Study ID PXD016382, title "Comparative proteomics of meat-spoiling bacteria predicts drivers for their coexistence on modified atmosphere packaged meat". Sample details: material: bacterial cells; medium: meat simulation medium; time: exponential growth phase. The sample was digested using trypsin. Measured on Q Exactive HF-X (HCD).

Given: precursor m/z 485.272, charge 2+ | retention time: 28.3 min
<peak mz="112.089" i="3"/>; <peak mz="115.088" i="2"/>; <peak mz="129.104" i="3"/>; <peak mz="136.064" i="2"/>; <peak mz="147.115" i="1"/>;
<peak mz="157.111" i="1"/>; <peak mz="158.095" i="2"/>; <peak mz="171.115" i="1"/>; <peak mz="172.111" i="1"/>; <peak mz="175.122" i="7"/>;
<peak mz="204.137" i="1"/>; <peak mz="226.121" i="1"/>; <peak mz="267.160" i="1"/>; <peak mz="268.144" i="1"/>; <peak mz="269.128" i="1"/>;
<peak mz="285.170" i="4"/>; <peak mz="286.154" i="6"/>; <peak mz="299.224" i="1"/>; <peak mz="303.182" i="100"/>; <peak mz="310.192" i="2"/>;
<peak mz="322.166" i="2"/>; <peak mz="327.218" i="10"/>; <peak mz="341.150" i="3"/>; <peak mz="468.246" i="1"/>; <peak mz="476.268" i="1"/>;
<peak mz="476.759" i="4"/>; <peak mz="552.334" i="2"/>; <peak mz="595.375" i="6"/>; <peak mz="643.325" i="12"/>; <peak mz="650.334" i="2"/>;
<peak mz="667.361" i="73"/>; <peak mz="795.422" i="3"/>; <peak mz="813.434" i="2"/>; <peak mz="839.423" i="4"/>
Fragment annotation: 175.122 -> y1, 303.182 -> y2, 643.325 -> y5, 322.166 -> y5(2+), 171.115 -> b2, 327.218 -> b3, 552.334 -> b5, 667.361 -> b6, 795.422 -> b7, 157.111 -> y1-H2O, 158.095 -> y1-NH3, 285.170 -> y2-H2O, 286.154 -> y2-NH3, 839.423 -> y7-NH3, 310.192 -> b3-NH3, 650.334 -> b6-NH3, 299.224 -> a3, 476.268 -> prec-H2O(2+), 476.759 -> prec-NH3(2+), 226.121 -> internal PQ, 341.150 -> internal PQD, 112.089 -> imm. R-NH3
Suggested sequence: IGRPQDQR
Confidence: 98%
Chemical formula: C39H68N16O13 | Intensity explained: 91% | Bonds covered: 5 of 7 | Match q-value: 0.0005 | From protein: Large ribosomal subunit protein uL30 (rpmD, A0A1D2L5G8) | Neutral mass: 968.529 Da | Stretches of unproven order: I1-G2, P4-Q5